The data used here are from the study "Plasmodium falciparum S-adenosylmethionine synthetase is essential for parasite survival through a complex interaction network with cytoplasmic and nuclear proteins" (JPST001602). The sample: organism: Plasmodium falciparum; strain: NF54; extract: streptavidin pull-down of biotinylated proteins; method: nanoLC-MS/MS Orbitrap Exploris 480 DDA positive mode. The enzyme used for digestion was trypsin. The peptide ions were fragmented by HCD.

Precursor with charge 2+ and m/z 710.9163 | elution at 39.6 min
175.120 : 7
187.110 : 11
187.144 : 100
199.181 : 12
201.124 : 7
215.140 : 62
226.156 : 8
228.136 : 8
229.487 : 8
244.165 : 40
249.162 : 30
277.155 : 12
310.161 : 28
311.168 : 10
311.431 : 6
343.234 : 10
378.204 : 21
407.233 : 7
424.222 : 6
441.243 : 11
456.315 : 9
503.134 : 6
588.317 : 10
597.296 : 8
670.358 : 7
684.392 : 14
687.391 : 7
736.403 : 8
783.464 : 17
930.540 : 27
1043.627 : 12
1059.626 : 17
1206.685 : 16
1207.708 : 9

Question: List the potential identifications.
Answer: TIYLFVNNIVPK
Chance of being right: 99%
Runners-up: -

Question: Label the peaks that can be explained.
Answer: {"a2": 187.14, "b2": 215.14, "y2-H2O": 226.16, "y2": 244.17, "internal IY-CO": 249.16, "internal IY": 277.16, "y3": 343.23, "b3": 378.20, "internal YLF": 424.22, "internal VNNI": 441.24, "y4": 456.32, "y6": 684.39, "y7": 783.46, "y8": 930.54, "y9": 1043.63, "y10": 1206.69}

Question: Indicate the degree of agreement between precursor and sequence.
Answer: Since the calculated m/z is 710.9136, the error works out to +3.8 ppm.

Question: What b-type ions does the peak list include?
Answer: b2 and b3.

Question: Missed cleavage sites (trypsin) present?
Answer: No site was missed.